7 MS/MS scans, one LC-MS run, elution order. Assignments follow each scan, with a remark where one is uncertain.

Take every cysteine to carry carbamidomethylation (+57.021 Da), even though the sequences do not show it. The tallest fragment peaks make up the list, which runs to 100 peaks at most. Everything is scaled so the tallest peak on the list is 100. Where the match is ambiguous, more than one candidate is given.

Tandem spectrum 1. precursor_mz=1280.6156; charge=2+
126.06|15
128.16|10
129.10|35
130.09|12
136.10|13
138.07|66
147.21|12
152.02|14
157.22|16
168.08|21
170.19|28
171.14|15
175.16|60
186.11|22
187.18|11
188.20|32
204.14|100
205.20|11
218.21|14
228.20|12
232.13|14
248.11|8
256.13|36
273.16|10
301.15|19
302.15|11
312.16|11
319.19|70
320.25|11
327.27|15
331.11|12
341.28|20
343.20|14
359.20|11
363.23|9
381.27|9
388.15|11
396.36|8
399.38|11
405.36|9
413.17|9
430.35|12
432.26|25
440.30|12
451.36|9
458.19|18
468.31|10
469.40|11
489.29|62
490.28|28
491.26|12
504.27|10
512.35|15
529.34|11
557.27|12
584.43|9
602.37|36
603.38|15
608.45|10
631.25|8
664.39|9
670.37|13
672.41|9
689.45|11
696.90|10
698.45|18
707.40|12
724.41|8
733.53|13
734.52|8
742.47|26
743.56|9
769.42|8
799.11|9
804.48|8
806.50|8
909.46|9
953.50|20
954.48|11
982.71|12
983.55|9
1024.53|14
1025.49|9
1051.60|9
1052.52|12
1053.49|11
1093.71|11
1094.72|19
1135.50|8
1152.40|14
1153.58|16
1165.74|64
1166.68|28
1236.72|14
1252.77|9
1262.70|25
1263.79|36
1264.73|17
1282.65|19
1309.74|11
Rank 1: GVVACSAGNHAQGVSLSCAMLGIDGK via the M+1 peak (good)
Mods: only the fixed ones | Bonds covered: 14 of 25
Fragment assignments:
147.21 → y1
204.14 → y2
319.19 → y3
432.26 → y4
489.29 → y5
602.37 → y6
733.53 → y7
804.48 → y8
1051.60 → y10
157.22 → b2
256.13 → b3
327.27 → b4
953.50 → b10
1024.53 → b11
186.11 → y2-H2O
301.15 → y3-H2O
1135.50 → b12-NH3
129.10 → a2
228.20 → a3
490.28 → y5 M+1
603.38 → y6 M+1
954.48 → b10 M+1
1025.49 → b11 M+1

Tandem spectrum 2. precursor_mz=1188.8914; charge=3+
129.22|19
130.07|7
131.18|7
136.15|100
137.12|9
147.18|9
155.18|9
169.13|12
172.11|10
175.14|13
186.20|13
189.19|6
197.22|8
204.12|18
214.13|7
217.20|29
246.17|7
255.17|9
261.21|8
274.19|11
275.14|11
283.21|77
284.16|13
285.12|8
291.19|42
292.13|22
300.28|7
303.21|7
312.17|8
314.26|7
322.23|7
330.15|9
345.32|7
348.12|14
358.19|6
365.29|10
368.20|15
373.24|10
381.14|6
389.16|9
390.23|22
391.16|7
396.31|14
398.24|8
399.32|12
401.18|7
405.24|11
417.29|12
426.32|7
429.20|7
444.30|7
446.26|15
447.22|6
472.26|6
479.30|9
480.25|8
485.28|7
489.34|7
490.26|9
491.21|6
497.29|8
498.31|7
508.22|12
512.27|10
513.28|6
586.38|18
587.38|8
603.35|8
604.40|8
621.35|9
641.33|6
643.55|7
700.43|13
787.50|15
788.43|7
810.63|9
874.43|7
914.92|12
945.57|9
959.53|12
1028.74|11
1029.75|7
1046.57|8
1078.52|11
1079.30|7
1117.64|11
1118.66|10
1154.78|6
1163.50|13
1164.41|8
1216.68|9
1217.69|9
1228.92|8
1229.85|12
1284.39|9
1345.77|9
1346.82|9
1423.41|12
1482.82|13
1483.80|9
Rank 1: SEMCLVMEQMGLVVEAHHHEVATAGQNEVATR via the M+1 peak (fair)
Fragment assignments:
175.14 → y1
446.26 → y4
345.32 → y6 2+
874.43 → y8
945.57 → y9
1046.57 → y10
1117.64 → y11
1216.68 → y12
1482.82 → y14
586.38 → y16 3+
1028.74 → y19 2+
1228.92 → y23 2+
217.20 → b2
348.12 → b3
508.22 → b4
621.35 → b5
490.26 → b4-H2O
189.19 → a2
330.15 → b3-H2O or y3-NH3
1345.77 → y13 or b24 2+
447.22 → y4 M+1
1118.66 → y11 M+1
1483.80 → y14 M+1

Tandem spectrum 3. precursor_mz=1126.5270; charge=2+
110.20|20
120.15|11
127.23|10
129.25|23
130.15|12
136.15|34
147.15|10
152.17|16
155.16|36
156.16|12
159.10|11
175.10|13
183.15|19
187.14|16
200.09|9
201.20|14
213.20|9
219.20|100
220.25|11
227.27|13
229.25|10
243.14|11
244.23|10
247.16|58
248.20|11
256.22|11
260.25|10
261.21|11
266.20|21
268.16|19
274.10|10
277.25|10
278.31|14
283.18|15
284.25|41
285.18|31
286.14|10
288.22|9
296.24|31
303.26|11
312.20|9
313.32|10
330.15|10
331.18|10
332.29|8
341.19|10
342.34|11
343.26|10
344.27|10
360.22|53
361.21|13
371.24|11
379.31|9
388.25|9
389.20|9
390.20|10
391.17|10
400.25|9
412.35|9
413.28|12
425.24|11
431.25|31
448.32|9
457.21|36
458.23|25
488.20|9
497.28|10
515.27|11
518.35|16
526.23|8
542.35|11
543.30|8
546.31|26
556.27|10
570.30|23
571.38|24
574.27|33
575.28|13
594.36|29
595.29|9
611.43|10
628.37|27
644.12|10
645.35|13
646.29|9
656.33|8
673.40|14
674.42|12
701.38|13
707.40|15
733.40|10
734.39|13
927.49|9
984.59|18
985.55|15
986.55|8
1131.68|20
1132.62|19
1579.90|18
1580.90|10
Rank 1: M(ox)VLSGEGSDEVFGGYLYFHK via the M+1 peak (firm)
Mods: oxidation on M1 | Bonds covered: 10 of 19
Fragment assignments:
147.15 → y1
284.25 → y2
431.25 → y3
594.36 → y4
707.40 → y5
927.49 → y7
984.59 → y8
1131.68 → y9
247.16 → b2
360.22 → b3
266.20 → y2-H2O
413.28 → y3-H2O
219.20 → a2
110.20 → imm. H
120.15 → imm. F
136.15 → imm. Y
361.21 → b3 M+1
595.29 → y4 M+1

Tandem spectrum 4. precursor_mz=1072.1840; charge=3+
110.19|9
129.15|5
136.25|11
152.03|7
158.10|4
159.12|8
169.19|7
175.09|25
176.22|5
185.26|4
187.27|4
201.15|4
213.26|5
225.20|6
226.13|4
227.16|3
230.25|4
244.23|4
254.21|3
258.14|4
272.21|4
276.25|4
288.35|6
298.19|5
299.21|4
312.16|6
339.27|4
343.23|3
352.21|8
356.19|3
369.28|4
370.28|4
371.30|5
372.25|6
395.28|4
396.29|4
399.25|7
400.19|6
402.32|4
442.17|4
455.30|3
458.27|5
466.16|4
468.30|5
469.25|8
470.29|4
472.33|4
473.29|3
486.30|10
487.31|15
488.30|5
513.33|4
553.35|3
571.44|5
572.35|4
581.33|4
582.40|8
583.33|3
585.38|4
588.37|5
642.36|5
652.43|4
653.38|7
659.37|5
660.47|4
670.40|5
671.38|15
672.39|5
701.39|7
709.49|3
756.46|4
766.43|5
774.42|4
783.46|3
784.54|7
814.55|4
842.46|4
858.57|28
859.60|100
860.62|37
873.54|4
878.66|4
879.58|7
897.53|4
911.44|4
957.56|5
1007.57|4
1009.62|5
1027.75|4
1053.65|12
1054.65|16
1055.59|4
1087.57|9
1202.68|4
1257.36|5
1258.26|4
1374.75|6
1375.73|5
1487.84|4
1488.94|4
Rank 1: TLHSFDPCLACSTHVLGDDGSELISVQVR via the M+1 peak (firm)
Mods: only the fixed ones | Bonds covered: 8 of 28
Fragment assignments:
175.09 → y1
402.32 → y3
588.37 → y5
1087.57 → y10
1202.68 → y11
1374.75 → y13
1487.84 → y14
352.21 → b3
671.38 → b18 3+
158.10 → y1-NH3
110.19 → imm. H
1375.73 → y13 M+1
1488.94 → y14 M+1

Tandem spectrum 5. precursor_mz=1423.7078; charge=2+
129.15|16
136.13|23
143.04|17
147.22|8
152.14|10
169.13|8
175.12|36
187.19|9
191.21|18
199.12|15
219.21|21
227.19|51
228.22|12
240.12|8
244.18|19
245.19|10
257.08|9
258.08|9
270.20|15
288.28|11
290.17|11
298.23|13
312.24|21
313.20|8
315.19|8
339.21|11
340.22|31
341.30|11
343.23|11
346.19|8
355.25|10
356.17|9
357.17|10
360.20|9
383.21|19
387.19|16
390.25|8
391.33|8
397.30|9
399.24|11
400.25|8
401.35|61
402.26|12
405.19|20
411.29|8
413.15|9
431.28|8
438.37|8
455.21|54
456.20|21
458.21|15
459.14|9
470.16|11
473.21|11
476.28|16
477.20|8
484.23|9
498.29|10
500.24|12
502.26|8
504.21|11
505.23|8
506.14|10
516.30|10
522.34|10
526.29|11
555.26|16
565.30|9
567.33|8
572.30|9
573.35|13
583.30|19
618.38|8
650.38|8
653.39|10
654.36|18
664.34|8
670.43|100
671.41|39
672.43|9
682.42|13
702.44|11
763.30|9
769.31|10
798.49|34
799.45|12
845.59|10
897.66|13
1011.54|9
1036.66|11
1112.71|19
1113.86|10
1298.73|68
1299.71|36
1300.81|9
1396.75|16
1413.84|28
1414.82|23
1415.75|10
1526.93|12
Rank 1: SMADAPEIDGAVYLN(deam)GETNVKPGDILR (good)
Mods: deamidation on N15 | Error: +7.3 ppm | Bonds covered: 18 of 26
Fragment assignments:
175.12 → y1
288.28 → y2
401.35 → y3
516.30 → y4
670.43 → y6
798.49 → y7
897.66 → y8
1011.54 → y9
1112.71 → y10
1298.73 → y12
1413.84 → y13
1526.93 → y14
845.59 → y15 2+
219.21 → b2
290.17 → b3
405.19 → b4
476.28 → b5
702.44 → b7
270.20 → y2-H2O
653.39 → y6-NH3
1396.75 → y13-NH3
387.19 → b4-H2O
458.21 → b5-H2O
555.26 → b6-H2O
191.21 → a2
573.35 → y5 or b6
136.13 → imm. Y
402.26 → y3 M+1
671.41 → y6 M+1
799.45 → y7 M+1
1113.86 → y10 M+1
1299.71 → y12 M+1

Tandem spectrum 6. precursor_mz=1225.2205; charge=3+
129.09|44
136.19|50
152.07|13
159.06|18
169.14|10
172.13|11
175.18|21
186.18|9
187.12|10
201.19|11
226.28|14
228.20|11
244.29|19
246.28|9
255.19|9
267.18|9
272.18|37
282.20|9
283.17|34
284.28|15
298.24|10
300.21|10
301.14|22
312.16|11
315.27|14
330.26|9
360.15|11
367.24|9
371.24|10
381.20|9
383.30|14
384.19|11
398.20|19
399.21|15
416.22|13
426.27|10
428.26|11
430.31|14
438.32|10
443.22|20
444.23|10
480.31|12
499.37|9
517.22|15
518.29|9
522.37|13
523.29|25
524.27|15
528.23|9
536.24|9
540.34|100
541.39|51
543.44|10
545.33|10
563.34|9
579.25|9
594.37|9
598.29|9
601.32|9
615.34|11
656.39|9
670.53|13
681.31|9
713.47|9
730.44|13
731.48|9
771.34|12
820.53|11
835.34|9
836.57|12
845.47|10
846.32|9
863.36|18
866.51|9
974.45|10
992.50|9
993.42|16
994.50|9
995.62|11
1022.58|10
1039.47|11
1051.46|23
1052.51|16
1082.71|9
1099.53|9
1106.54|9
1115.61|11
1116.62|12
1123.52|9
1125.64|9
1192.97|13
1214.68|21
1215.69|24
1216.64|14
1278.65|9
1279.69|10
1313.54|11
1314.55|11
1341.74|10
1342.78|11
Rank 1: EGNDFYHEMTDSNVIDKVSLVYGQM(ox)NEPPGNR via the M+2 peak (speculative); else EGNDFYHEMTDSNVIDKVSLVYGQM(ox)NEPPGN(deam)R via the M+1 peak (speculative); else EGNDFYHEMTDSN(deam)VIDKVSLVYGQM(ox)NEPPGNR via the M+1 peak (speculative); else EGNDFYHEMTDSNVIDKVSLVYGQM(ox)N(deam)EPPGNR via the M+1 peak (speculative)
The 1 Da shift has two readings: isotope or deamidation.
Fragment assignments under the best match:
175.18 → y1
443.22 → y4
540.34 → y5
1115.61 → y10
1278.65 → y11
187.12 → b2
301.14 → b3
416.22 → b4
863.36 → b7
992.50 → b8
670.53 → b11 2+
820.53 → b14 2+
272.18 → y2-NH3
426.27 → y4-NH3
523.29 → y5-NH3
283.17 → b3-H2O
398.20 → b4-H2O
159.06 → a2
835.34 → a7
1123.52 → b9 or y20 2+
136.19 → imm. Y

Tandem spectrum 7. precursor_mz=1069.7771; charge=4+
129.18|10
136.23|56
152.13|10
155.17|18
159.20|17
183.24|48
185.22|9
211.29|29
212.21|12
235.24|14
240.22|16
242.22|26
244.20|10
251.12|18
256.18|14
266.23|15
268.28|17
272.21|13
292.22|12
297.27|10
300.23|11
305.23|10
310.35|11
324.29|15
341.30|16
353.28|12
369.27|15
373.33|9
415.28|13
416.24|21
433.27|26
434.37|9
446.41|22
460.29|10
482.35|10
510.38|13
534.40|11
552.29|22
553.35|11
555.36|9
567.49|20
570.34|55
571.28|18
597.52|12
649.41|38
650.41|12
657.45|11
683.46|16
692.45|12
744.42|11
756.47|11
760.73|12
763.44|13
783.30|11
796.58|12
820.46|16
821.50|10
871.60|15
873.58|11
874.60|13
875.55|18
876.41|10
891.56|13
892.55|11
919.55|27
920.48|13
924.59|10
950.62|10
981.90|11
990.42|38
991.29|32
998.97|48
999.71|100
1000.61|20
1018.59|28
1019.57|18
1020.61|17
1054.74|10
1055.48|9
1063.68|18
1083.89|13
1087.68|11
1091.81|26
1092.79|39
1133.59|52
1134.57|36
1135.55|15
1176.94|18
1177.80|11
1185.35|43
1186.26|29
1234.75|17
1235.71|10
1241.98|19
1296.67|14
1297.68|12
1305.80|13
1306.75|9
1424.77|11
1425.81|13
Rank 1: YVDRN(deam)GNVVDYQTGPIIWGEPGTNGQHAFYQLIHQGTK via the M+2 peak (fair); else YVDRNGN(deam)VVDYQTGPIIWGEPGTNGQHAFYQLIHQGTK via the M+2 peak (speculative)
Fragment assignments under the best match:
305.23 → y3
433.27 → y4
570.34 → y5
683.46 → y6
796.58 → y7
924.59 → y8
1087.68 → y9
1234.75 → y10
1305.80 → y11
871.60 → y15 2+
998.97 → y18 2+
1063.68 → y19 2+
1185.35 → y21 2+
534.40 → b4
649.41 → b5
820.46 → b7
919.55 → b8
460.29 → b8 2+
1018.59 → b9
1133.59 → b10
567.49 → b10 2+
1296.67 → b11
763.44 → b13 2+
129.18 → y1-H2O
415.28 → y4-H2O
416.24 → y4-NH3
235.24 → a2
1424.77 → b12 or y12-H2O
1425.81 → y26 2+ or y12-NH3
136.23 → imm. Y
159.20 → imm. W
434.37 → y4 M+1
571.28 → y5 M+1
650.41 → b5 M+1
821.50 → b7 M+1
920.48 → b8 M+1
1019.57 → b9 M+1
1134.57 → b10 M+1
1235.71 → y10 M+1
1297.68 → b11 M+1
1306.75 → y11 M+1

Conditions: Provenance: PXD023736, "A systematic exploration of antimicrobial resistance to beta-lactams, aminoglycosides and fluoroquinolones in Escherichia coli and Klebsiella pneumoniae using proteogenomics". Material from Escherichia coli was analysed. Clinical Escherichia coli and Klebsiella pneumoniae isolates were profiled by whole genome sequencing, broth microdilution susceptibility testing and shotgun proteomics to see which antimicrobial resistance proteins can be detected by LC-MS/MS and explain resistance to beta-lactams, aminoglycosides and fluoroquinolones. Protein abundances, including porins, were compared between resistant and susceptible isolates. Overnight Mueller-Hinton II broth cultures pelleted; lysis in deoxycholate buffer with heat and sonication, reduction, alkylation, acetone precipitation, trypsin digestion; nano-LC C18 90-min gradient, Orbitrap Fusion Lumos DDA, HCD with ion trap MS/MS. Recorded for this sample: material: cell pellet; medium: Mueller-Hinton II broth; time: overnight culture. Digestion enzyme: trypsin. Measured on Orbitrap Fusion Lumos (HCD). Fragments were measured at unit resolution, so match them within 0.5 m/z.